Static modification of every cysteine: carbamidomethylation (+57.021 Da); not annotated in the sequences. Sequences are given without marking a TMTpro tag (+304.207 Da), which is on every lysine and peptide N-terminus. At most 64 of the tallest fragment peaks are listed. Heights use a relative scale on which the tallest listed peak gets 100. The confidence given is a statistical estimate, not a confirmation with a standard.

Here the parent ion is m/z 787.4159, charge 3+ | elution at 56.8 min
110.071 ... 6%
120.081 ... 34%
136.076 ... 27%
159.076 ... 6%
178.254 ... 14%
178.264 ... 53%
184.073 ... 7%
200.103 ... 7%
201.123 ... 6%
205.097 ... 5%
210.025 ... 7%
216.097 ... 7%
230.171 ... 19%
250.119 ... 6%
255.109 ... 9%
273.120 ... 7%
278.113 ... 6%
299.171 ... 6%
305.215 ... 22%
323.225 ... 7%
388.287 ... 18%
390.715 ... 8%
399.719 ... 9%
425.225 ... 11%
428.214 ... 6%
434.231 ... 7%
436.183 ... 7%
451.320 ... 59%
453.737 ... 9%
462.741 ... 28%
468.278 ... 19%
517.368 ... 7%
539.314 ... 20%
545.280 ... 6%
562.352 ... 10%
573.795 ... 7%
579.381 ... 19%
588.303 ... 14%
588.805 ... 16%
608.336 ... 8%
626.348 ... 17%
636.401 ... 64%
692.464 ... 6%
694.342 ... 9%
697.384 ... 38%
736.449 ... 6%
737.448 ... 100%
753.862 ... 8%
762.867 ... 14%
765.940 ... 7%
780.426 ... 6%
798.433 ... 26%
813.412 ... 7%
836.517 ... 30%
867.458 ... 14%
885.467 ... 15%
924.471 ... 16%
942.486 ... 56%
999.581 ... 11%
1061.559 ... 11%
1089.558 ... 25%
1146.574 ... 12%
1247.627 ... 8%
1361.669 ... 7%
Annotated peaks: y1 +K = 451.320, y2 +Q = 579.381, y3 +G = 636.401, y4 +T = 737.448, y5 +V = 836.517, y6 +Y = 999.581, b1 +Y = 468.278, b2 +A = 539.314, b3 +S = 626.348, b4 +A = 697.384, b5 +T = 798.433, b6 +S = 885.467, b7 +G = 942.486, b8 +F = 1089.558, b9 +G = 1146.574, b10 +T = 1247.627, b11 +N = 1361.669, y2-NH3 = 562.352, b3-H2O = 608.336, b5-H2O = 780.426, b6-H2O = 867.458, b7-H2O = 924.471, a8 = 1061.559, int(AS) = 159.076, int(VT) = 201.123, int(GF) = 205.097, int(TN) = 216.097, int(NY-CO) = 250.119, int(GTN-H2O) = 255.109, int(GTN) = 273.120, int(NY) = 278.113, int(GTNY) = 436.183, imm. F = 120.081, imm. Y = 136.076, whole tag = 305.215
Plausible peptides: {"YASATSGFGTNYVTGQK": "high"}
Modifications: only the fixed ones | Formula: C93[13C]14H164N22[15N]4O33 | Monoisotopic mass: 2359.2305 Da | Matched intensity: 69% | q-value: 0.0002 | Source protein: 3-keto-steroid reductase/17-beta-hydroxysteroid dehydrogenase 7 (Hsd17b7, O88736) | Position in protein: 285-301 | Taxon: Mus musculus | Order not shown by the fragments: none

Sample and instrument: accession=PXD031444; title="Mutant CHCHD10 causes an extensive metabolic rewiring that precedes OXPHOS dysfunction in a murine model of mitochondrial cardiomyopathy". The sample was prepared from Mus musculus. Recorded for this sample: material: heart. The enzyme used for digestion was trypsin. Fragmentation was carried out by HCD, with Orbitrap Fusion Lumos as the instrument.